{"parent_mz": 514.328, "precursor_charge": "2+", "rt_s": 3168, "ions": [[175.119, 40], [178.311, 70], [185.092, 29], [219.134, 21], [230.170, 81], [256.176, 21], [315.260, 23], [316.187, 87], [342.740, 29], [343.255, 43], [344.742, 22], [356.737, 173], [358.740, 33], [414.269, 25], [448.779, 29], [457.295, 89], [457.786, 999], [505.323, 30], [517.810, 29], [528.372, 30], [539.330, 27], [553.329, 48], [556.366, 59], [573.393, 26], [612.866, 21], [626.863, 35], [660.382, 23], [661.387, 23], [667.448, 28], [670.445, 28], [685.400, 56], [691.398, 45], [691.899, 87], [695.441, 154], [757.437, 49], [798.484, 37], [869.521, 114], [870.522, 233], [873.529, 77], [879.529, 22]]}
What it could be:
- [TMT6plex]-LNVRPSI (98%)
Formula: C43[13C]4H83N12[15N]O12
Intensity explained: 29%
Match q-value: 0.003
Precursor neutral mass: 1026.641 Da
Peak annotations:
356.74: b4 2+
695.44: b4-NH3
457.30: b2
316.19: y3
230.17: intact tag
556.37: b3
685.40: y6
343.26: b1
528.37: a3
505.32: precursor-H2O 2+
448.78: b6 2+
315.26: a1
879.53: b6-NH3
219.13: y2

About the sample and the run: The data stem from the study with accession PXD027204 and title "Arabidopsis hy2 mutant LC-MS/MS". Species of origin: Arabidopsis thaliana. Proteolysis was carried out with trypsin. Instrument: Orbitrap Fusion Lumos, HCD.